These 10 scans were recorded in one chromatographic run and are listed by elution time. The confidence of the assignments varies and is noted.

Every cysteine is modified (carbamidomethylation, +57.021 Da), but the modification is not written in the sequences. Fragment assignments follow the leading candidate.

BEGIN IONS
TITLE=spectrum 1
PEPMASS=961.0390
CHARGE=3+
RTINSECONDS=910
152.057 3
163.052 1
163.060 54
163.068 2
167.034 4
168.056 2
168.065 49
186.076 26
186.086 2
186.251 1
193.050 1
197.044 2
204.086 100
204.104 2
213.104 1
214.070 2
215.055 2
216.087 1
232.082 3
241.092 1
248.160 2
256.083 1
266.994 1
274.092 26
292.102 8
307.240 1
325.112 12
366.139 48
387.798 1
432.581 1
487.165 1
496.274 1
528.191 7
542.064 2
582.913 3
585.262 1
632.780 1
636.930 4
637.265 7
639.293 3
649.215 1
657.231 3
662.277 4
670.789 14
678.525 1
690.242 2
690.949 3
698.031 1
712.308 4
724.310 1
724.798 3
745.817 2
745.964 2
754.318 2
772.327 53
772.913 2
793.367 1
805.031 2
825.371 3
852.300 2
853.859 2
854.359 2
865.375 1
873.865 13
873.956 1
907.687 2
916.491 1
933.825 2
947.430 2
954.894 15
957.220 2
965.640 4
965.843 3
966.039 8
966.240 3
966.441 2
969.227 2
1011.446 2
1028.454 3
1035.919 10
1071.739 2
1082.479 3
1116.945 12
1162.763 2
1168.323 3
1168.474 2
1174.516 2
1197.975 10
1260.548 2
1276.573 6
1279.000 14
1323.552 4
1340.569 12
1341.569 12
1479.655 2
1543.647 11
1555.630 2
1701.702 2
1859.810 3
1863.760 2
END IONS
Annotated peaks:
| m/z | ion |
|---|---|
| 248.160 | y2 +TK |
| 496.274 | y4 +FT |
| 793.367 | y6 +CH |
| 1011.446 | y8 +AM[Oxidation] |
| 1082.479 | y9 +A |
| 585.262 | y10(2+) +S |
| 241.092 | b3-H2O |
| 690.242 | b7-H2O |
| 168.065 | oxonium HexNAc-2H2O |
| 186.076 | oxonium HexNAc-H2O |
| 204.086 | oxonium HexNAc |
| 366.139 | oxonium HexHexNAc |
| 528.191 | oxonium Hex2HexNAc |
| 582.913 | Y2(3+) |
| 636.930 | Y3(3+) |
| 670.789 | Y0(2+) |
| 690.949 | Y4(3+) |
| 772.327 | Y1(2+) |
| 873.865 | Y2(2+) |
| 954.894 | Y3(2+) |
| 1035.919 | Y4(2+) |
| 1116.945 | Y5(2+) |
| 1340.569 | Y0 |
| 1543.647 | Y1 |
| 637.265 | Y3(3+)+i |
| 1341.569 | Y0+i |
Candidate: NGSAAM[Oxidation]CHFTTK with an N-glycan of about 1541 Da, composition not settled 0.90
Observed mass: 2880.095 Da

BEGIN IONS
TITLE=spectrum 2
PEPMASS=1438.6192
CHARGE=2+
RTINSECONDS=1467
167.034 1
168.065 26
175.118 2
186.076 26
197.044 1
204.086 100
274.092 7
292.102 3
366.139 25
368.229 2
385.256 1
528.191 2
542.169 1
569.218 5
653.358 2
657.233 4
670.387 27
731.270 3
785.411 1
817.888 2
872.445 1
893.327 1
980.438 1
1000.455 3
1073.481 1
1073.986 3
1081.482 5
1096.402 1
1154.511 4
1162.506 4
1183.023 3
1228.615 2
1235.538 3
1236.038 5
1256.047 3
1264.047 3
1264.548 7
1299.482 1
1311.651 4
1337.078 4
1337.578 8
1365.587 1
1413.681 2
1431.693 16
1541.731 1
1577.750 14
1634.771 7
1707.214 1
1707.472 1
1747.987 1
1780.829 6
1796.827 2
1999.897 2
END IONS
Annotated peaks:
| m/z | ion |
|---|---|
| 175.118 | y1 +R |
| 385.256 | y3 +PL |
| 670.387 | y6 +PTS |
| 785.411 | y7 +D |
| 872.445 | y8 +S |
| 368.229 | y3-NH3 |
| 653.358 | y6-NH3 |
| 168.065 | oxonium HexNAc-2H2O |
| 186.076 | oxonium HexNAc-H2O |
| 204.086 | oxonium HexNAc |
| 366.139 | oxonium HexHexNAc |
| 528.191 | oxonium Hex2HexNAc |
| 817.888 | Y2(2+) |
| 1228.615 | Y0 |
| 1431.693 | Y1 |
| 1577.750 | Y1+Fuc |
| 1634.771 | Y2 |
| 1780.829 | Y2+Fuc |
| 1796.827 | Y3 |
Candidate: ENISDPTSPLR, glycosylated (about 1648 Da of glycan, composition uncertain) 0.90
Observed mass: 2875.224 Da

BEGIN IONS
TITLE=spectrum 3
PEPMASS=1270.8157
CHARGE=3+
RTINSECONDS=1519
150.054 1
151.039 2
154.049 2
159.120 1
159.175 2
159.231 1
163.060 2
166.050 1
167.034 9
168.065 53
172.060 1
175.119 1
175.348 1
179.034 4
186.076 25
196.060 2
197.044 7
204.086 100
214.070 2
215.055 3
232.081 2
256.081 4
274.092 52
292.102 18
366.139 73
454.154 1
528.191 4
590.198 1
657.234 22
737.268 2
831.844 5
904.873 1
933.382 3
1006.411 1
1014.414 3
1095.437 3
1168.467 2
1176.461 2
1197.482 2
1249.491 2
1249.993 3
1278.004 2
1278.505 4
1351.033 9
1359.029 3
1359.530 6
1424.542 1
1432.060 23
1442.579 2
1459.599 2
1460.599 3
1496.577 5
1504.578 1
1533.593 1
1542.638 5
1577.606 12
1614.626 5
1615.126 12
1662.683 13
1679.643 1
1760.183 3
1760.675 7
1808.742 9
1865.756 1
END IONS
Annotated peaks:
| m/z | ion |
|---|---|
| 175.119 | y1 +R |
| 590.198 | b4 |
| 737.268 | b5 +F |
| 168.065 | oxonium HexNAc-2H2O |
| 186.076 | oxonium HexNAc-H2O |
| 204.086 | oxonium HexNAc |
| 274.092 | oxonium NeuAc-H2O |
| 292.102 | oxonium NeuAc |
| 366.139 | oxonium HexHexNAc |
| 528.191 | oxonium Hex2HexNAc |
| 657.234 | oxonium HexHexNAcNeuAc |
| 831.844 | Y1(2+) |
| 904.873 | Y1+Fuc(2+) |
| 933.382 | Y2(2+) |
| 1006.411 | Y2+Fuc(2+) |
| 1014.414 | Y3(2+) |
| 1095.437 | Y4(2+) |
| 1176.461 | Y5(2+) |
| 1459.599 | Y0 |
| 1662.683 | Y1 |
| 1808.742 | Y1+Fuc |
| 1865.756 | Y2 |
| 1460.599 | Y0+i |
Candidate: YECHFFN[Glycan:HexNAc4Hex5Fuc1NeuAc2]GTER 0.90
Calculated mass: 3809.4290 Da
Mass error: -1.0 ppm
Observed mass: 3809.425 Da

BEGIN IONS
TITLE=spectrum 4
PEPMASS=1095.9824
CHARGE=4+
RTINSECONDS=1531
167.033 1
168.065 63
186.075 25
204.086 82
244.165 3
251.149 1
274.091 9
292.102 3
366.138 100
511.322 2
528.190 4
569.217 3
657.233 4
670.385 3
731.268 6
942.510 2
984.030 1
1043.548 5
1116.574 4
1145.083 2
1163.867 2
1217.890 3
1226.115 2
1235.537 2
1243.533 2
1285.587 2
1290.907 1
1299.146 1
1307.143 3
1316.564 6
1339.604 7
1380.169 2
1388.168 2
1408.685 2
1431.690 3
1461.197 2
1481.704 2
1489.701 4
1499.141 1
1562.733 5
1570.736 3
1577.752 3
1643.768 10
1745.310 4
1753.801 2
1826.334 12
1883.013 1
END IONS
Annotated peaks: none
Candidate: unknown
Observed mass: 4379.900 Da

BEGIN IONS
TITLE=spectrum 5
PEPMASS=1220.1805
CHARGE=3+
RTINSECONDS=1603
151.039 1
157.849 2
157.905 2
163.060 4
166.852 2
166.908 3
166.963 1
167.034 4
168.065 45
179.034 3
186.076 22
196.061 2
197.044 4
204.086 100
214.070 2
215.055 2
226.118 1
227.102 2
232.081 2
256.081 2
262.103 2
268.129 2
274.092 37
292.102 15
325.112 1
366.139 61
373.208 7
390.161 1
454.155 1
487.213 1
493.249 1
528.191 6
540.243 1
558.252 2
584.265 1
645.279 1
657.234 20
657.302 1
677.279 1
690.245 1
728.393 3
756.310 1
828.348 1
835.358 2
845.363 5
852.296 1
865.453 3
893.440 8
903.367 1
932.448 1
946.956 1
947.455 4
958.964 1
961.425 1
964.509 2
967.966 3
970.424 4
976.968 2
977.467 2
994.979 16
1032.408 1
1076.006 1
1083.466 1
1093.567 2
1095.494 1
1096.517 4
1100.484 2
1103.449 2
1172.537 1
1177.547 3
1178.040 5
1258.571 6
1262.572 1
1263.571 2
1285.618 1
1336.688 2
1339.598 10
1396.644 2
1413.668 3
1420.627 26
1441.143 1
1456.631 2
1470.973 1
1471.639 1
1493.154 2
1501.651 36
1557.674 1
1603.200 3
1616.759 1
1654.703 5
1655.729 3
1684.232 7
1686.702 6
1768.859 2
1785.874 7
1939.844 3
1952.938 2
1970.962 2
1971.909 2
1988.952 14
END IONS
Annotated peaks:
| m/z | ion |
|---|---|
| 373.208 | y3 +PEK |
| 728.393 | y6 +NLQ |
| 865.453 | y7 +H |
| 964.509 | y8 +V |
| 1093.567 | y9 +E |
| 1336.688 | y12 +GSV |
| 1172.537 | b11 |
| 1285.618 | b12 +L |
| 1413.668 | b13 +Q |
| 1396.644 | b13-NH3 |
| 168.065 | oxonium HexNAc-2H2O |
| 186.076 | oxonium HexNAc-H2O |
| 204.086 | oxonium HexNAc |
| 274.092 | oxonium NeuAc-H2O |
| 292.102 | oxonium NeuAc |
| 366.139 | oxonium HexHexNAc |
| 528.191 | oxonium Hex2HexNAc |
| 657.234 | oxonium HexHexNAcNeuAc |
| 893.440 | Y0(2+) |
| 994.979 | Y1(2+) |
| 1096.517 | Y2(2+) |
| 1177.547 | Y3(2+) |
| 1258.571 | Y4(2+) |
| 1339.598 | Y5(2+) |
| 1785.874 | Y0 |
| 1988.952 | Y1 |
| 226.118 | internal QP |
| 227.102 | internal PE |
| 493.249 | internal HNLQ |
| 1178.040 | Y3(2+)+i |
Candidate: N[Glycan:HexNAc3Hex6NeuAc1]STFGSVEVHNLQPEK 0.90
Calculated mass: 3657.5198 Da
Mass error: -0.0 ppm
Observed mass: 3657.520 Da

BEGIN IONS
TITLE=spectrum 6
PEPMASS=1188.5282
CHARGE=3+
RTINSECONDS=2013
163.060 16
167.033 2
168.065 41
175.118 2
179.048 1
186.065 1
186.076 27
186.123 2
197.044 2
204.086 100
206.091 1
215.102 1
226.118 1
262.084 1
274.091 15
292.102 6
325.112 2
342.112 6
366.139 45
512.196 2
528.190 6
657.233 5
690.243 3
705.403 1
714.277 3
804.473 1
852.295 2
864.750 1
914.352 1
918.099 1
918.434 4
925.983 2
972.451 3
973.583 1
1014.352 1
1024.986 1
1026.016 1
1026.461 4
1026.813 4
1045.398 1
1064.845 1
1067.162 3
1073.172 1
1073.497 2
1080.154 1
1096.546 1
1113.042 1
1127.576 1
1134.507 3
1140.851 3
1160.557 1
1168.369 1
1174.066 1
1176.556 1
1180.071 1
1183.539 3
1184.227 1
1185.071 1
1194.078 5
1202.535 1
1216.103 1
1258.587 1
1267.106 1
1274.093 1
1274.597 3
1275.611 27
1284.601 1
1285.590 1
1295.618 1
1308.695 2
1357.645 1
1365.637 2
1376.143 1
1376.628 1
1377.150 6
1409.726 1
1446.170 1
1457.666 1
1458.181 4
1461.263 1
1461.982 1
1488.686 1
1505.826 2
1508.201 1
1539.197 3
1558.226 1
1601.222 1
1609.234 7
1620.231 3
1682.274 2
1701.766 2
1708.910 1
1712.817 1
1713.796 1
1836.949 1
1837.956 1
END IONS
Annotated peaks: none
Candidate: unassigned
Observed mass: 3562.563 Da

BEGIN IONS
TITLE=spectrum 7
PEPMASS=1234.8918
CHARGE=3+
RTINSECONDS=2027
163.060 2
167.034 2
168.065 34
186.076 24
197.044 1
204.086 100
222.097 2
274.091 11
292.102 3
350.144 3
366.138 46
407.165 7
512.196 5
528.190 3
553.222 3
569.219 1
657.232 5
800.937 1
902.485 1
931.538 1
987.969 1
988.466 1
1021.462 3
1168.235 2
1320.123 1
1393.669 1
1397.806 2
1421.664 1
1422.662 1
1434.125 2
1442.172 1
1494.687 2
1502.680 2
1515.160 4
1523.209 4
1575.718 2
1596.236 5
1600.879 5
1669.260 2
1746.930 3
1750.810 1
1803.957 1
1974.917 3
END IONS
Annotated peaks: none
Candidate: no confident match
Observed mass: 3701.654 Da

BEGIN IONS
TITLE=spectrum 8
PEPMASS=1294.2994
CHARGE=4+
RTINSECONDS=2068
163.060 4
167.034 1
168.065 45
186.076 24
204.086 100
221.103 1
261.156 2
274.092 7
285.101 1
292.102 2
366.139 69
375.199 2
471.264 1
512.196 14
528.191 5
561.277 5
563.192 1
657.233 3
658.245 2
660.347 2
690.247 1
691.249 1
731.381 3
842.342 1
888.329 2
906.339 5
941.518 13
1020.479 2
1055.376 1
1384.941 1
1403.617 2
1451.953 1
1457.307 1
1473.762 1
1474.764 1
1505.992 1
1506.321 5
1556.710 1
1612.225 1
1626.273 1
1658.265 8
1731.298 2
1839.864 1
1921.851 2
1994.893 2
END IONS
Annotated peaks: none
Candidate: no reliable match
Observed mass: 5173.168 Da

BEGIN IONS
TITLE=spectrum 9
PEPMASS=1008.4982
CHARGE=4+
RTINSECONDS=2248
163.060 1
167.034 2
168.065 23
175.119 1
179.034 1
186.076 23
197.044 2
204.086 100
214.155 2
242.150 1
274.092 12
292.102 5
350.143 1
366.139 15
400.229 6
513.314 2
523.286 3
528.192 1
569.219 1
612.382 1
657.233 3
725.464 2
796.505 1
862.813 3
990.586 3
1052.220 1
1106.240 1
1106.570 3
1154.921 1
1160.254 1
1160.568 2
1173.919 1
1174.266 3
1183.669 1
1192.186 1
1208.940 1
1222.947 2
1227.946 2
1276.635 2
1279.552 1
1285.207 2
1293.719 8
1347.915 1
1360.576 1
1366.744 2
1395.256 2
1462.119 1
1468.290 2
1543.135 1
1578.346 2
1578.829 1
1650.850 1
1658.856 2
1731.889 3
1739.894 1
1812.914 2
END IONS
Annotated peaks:
| m/z | ion |
|---|---|
| 175.119 | y1 +R |
| 400.229 | y4 +PAG |
| 513.314 | y5 +L |
| 612.382 | y6 +V |
| 725.464 | y7 +L |
| 796.505 | y8 +A |
| 990.586 | y10 +GH |
| 242.150 | b2 +QL |
| 523.286 | b5-NH3 |
| 214.155 | a2 |
| 168.065 | oxonium HexNAc-2H2O |
| 186.076 | oxonium HexNAc-H2O |
| 204.086 | oxonium HexNAc |
| 366.139 | oxonium HexHexNAc |
| 528.192 | oxonium Hex2HexNAc |
| 862.813 | Y1(3+) |
| 1192.186 | Y0(2+) |
| 1293.719 | Y1(2+) |
| 1366.744 | Y1+Fuc(2+) |
| 1395.256 | Y2(2+) |
| 1468.290 | Y2+Fuc(2+) |
Candidate: QLINALQINNTAVGHALVLPAGR, glycosylated (about 1648 Da of glycan, composition uncertain) 0.90
Observed mass: 4029.964 Da

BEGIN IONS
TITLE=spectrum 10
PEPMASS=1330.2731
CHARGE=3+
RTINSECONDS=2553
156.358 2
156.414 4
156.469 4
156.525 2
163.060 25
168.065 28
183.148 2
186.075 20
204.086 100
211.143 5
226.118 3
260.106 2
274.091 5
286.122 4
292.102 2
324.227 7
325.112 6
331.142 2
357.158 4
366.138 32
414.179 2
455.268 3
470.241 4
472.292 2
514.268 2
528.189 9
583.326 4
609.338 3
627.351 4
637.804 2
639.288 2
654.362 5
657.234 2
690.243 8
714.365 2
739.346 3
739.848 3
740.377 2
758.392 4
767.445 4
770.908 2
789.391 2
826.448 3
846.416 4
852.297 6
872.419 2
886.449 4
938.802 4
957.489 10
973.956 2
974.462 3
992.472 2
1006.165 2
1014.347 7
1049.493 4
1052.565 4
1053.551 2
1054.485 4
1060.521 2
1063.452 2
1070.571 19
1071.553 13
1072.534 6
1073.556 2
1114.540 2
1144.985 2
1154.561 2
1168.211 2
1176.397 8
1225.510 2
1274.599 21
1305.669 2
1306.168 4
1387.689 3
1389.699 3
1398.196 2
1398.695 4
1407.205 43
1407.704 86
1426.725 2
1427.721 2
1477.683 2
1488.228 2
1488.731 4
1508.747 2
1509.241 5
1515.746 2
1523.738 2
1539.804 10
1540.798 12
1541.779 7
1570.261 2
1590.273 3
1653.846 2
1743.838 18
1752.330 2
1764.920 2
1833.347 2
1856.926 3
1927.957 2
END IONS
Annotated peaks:
| m/z | ion |
|---|---|
| 789.391 | y7 |
| 846.416 | y8 +G |
| 974.462 | y9 +Q |
| 1653.846 | y16 |
| 514.268 | b5 |
| 627.351 | b6 +L |
| 758.392 | b7 +M |
| 886.449 | b8 +Q |
| 957.489 | b9 +A |
| 1070.571 | b10 +L |
| 1426.725 | b14 |
| 1539.804 | b15 +L |
| 1764.920 | b17 +PQ |
| 1523.738 | y15-NH3 |
| 286.122 | b3-H2O |
| 609.338 | b6-H2O |
| 740.377 | b7-H2O |
| 1052.565 | b10-H2O |
| 1053.551 | b10-NH3 |
| 168.065 | oxonium HexNAc-2H2O |
| 186.075 | oxonium HexNAc-H2O |
| 204.086 | oxonium HexNAc |
| 366.138 | oxonium HexHexNAc |
| 528.189 | oxonium Hex2HexNAc |
| 1006.165 | Y2(3+) |
| 1168.211 | Y5(3+) |
| 1305.669 | Y0(2+) |
| 1407.205 | Y1(2+) |
| 1508.747 | Y2(2+) |
| 183.148 | internal PL-CO |
| 211.143 | internal PL |
| 226.118 | internal PQ |
| 260.106 | internal MQ |
| 324.227 | internal PLL |
| 331.142 | internal MQA |
| 357.158 | internal PMQ |
| 414.179 | internal QGPM |
| 455.268 | internal PLLM |
| 470.241 | internal PMGAL |
| 583.326 | internal PLLMQ |
| 639.288 | internal PQGPMQ |
| 654.362 | internal PLLMQA |
| 1306.168 | Y0(2+)+i |
| 1407.704 | Y1(2+)+i |
| 1427.721 | b14+i |
| 1509.241 | Y2(2+)+i |
| 1540.798 | b15+i |
Candidate: MATPLLMQALPMGALPQGPMQNATK plus an N-glycan near 1378 Da; its composition is open 0.90
Observed mass: 3987.797 Da

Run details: Tissue samples come in paired C and N pieces from nine donors (G2–G10), possibly cancer and adjacent normal tissue. Plasma and RB samples were processed in triplicate with additional pretreatment variants (SMSC, RPR). Proteins were cut into peptides with trypsin. The fragmentation method was HCD.